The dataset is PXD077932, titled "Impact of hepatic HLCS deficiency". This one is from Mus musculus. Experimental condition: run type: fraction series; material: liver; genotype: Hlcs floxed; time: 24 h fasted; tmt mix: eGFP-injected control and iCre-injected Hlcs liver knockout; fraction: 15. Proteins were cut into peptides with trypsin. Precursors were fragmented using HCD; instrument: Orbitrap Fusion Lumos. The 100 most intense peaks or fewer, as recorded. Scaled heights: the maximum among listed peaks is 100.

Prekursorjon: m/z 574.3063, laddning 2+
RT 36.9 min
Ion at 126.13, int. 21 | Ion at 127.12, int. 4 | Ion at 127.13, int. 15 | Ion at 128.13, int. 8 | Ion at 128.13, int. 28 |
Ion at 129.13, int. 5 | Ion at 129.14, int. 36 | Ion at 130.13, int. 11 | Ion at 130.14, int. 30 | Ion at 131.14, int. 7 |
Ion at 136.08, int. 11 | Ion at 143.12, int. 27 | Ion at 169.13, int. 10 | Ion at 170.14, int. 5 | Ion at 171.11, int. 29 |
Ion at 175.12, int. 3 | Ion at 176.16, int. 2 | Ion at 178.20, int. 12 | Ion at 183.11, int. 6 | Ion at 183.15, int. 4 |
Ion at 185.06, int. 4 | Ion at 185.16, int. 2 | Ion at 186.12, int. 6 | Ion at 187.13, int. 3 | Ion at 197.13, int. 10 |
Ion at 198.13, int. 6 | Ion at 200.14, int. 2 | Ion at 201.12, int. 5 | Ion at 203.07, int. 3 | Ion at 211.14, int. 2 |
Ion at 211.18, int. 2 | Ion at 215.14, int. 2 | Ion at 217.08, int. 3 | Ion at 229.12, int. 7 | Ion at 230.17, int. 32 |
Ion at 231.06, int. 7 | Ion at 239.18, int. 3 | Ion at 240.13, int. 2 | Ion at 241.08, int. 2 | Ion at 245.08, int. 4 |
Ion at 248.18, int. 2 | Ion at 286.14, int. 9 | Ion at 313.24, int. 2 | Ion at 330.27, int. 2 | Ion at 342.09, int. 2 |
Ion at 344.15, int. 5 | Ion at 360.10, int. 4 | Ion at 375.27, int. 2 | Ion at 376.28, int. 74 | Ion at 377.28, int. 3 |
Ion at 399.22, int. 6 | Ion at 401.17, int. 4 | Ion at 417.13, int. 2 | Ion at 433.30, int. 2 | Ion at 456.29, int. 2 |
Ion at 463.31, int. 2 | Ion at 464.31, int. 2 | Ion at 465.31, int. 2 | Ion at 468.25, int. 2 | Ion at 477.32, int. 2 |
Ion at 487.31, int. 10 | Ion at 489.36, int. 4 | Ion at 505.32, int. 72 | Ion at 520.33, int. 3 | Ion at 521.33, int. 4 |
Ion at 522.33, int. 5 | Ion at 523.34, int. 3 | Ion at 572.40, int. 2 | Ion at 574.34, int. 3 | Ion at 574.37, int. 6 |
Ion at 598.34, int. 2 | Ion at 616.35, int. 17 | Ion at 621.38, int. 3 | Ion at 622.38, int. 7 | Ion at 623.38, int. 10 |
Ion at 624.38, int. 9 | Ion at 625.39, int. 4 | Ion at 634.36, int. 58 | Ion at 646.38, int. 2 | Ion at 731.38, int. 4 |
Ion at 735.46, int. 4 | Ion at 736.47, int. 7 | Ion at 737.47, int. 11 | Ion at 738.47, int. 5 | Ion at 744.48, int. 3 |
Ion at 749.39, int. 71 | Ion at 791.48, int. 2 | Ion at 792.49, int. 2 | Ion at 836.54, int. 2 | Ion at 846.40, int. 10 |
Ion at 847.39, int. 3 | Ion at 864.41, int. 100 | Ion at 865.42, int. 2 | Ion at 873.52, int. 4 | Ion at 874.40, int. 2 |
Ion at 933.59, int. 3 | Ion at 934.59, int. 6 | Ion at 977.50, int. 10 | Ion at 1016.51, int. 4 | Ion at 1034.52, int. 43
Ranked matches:
1. IGLDDEEK[+229.1629] | almost certain
Formula: C46[13C]4H83N10[15N]O19
Precursor mass error: +0.8 ppm
Matched intensity: 77%
Backbone bonds with an ion: 7 of 7
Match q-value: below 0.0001
Protein match: Unconventional myosin-VI (Myo6, Q64331)
Location: 327-334
Species: Mus musculus
Precursor neutral mass: 1146.598 Da
Order not shown by the fragments: none
Assigned peaks:
376.28,y1 +K[+229.1629]
505.32,y2 +E
634.36,y3 +E
749.39,y4 +D
864.41,y5 +D
977.50,y6 +L
1034.52,y7 +G
171.11,b2 +IG
399.22,b4 +LD
487.31,y2-H2O
616.35,y3-H2O
731.38,y4-H2O
846.40,y5-H2O
847.39,y5-NH3
1016.51,y7-H2O
143.12,a2
201.12,internal LD-CO
203.07,internal DD-CO
217.08,internal DE-CO
229.12,internal LD
231.06,internal DD
245.08,internal DE
286.14,internal GLD
342.09,internal DDE-H2O
344.15,internal LDD
360.10,internal DDE
401.17,internal GLDD
230.17,cleaved tag
126.13,tag reporter
127.12,tag reporter
127.13,tag reporter
128.13,tag reporter
128.13,tag reporter
129.13,tag reporter
129.14,tag reporter
130.13,tag reporter
130.14,tag reporter
131.14,tag reporter
377.28,y1 iso1
865.42,y5 iso1